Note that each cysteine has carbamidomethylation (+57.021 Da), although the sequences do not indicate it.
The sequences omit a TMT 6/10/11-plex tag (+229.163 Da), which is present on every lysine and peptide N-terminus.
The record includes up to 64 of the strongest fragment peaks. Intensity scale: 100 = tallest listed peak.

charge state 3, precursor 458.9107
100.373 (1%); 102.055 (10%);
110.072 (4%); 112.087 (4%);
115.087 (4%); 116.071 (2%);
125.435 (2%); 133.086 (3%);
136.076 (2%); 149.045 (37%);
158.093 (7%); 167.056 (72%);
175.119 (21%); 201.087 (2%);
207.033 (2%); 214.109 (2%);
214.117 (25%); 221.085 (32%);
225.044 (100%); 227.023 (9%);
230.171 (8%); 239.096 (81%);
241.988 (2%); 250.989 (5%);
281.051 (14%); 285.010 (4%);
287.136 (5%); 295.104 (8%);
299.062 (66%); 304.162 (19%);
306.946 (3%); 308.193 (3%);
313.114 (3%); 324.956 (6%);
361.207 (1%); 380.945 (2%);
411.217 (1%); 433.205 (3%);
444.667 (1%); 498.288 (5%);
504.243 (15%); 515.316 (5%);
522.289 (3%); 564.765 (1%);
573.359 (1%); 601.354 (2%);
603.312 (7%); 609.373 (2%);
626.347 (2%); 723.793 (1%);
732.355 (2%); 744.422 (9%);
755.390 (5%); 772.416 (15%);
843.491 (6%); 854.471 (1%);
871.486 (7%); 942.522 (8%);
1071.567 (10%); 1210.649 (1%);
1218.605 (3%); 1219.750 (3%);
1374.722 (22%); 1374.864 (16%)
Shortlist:
* REQEVAEER (high)
Mass error: +0.1 ppm
Bond coverage: 7 of 8
Species: Homo sapiens
Neutral mass: 1373.710 Da
Matched peaks:
  175.119 y1+
  304.162 y2+
  433.205 y3+
  504.243 y4+
  603.312 y5+
  732.355 y6+
  515.316 b2+
  772.416 b4+
  871.486 b5+
  942.522 b6+
  1071.567 b7+
  158.093 y1-NH3+
  287.136 y2-NH3+
  498.288 b2-NH3+
  626.347 b3-NH3+
  755.390 b4-NH3+
  744.422 a4+
  843.491 a5+
  1374.722 precursor+
  102.055 immonium E
  112.087 immonium R-NH3
  230.171 cleaved tag

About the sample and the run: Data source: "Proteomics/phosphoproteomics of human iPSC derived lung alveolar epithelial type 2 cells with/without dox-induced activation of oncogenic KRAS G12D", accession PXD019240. The sample under study is from Homo sapiens. Proteins were digested with trypsin. Instrument of acquisition: Q Exactive HF-X. Charge deconvolution was applied to those fragments whose charge was readable.